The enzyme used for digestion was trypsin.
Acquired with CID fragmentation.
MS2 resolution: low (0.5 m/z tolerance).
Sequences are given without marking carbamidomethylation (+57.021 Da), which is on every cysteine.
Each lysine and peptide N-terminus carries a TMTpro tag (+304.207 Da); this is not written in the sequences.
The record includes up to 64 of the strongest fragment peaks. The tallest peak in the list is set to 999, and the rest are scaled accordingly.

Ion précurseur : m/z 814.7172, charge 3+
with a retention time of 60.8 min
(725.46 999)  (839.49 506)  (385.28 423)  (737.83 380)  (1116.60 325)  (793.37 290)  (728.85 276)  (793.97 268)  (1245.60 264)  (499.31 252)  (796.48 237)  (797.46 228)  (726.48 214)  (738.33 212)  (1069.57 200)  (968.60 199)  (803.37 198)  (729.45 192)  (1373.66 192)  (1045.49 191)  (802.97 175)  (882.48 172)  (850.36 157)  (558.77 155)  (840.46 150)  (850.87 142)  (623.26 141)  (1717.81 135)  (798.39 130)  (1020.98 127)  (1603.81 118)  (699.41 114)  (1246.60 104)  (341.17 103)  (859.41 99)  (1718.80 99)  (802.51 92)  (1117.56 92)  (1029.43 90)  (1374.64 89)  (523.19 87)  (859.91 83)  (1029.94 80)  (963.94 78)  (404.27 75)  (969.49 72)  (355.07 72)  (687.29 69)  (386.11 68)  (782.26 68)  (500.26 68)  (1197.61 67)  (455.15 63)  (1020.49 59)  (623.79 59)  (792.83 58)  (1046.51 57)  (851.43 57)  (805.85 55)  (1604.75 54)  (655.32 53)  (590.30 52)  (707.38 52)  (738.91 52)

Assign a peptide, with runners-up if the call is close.
  VTDDM[Oxidation]YAEQTENPENPLR, near certain

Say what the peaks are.
y3 (385.28), y3 isotope (386.11), b1 (404.27), y4 (499.31), y4 isotope (500.26), b7²⁺ (558.77), y10-H2O²⁺ (590.30), b9²⁺ (687.29), y12²⁺ (699.41), y6-H2O (707.38), y6 (725.46), y6 isotope (726.48), b10-H2O²⁺ (728.85), b10²⁺ (737.83), b11-H2O²⁺ (793.37), b11²⁺ (802.51), y7 (839.49), y7 isotope (840.46), b12-H2O²⁺ (850.36), b12²⁺ (859.41), b5 (882.48), y8 (968.60), b15²⁺ (1029.43), b6 (1045.49), b6 isotope (1046.51), y9 (1069.57), b7 (1116.60), b7 isotope (1117.56), y10 (1197.61), b8 (1245.60), b8 isotope (1246.60), b9 (1373.66), b9 isotope (1374.64), b11 (1603.81), b11 isotope (1604.75), b12 (1717.81), b12 isotope (1718.80)

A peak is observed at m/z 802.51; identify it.
The peak at m/z 802.51 is b11²⁺: the first 11 residues (VTDDMYAEQTE), charge 2+.